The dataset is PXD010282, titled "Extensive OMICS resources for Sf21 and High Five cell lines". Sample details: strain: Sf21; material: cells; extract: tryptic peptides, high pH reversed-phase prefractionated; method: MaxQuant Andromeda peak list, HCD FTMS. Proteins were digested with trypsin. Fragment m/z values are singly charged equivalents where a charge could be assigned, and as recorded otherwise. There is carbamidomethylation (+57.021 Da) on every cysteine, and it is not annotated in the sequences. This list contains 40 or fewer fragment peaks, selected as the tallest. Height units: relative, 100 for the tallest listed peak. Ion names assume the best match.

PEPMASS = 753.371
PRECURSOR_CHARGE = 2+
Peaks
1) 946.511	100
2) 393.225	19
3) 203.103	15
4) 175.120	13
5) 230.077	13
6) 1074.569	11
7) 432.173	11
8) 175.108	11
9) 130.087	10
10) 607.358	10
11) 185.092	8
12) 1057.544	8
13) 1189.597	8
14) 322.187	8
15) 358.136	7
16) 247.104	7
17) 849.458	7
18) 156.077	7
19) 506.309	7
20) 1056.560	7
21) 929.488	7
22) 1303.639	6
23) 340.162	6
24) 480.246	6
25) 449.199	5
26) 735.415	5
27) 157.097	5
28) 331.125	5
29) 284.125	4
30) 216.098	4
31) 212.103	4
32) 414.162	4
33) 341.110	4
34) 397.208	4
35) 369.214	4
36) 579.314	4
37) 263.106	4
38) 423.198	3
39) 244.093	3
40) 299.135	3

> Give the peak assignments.
175.108 a2
175.120 y1
185.092 b2-H2O
203.103 b2
212.103 int. PN
216.098 int. TN
230.077 int. ND
244.093 int. DQ
299.135 b3-H2O
322.187 y2
331.125 int. TND
340.162 int. QPN
358.136 int. NDQ
393.225 y3
414.162 b4-H2O
432.173 b4
506.309 y4
607.358 y5
735.415 y6
849.458 y7
929.488 y8-NH3
946.511 y8
1056.560 y9-H2O
1057.544 y9-NH3
1074.569 y9
1189.597 y10
1303.639 y11

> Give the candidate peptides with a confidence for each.
TTNDQPNQTIAFR
Reliability: 99%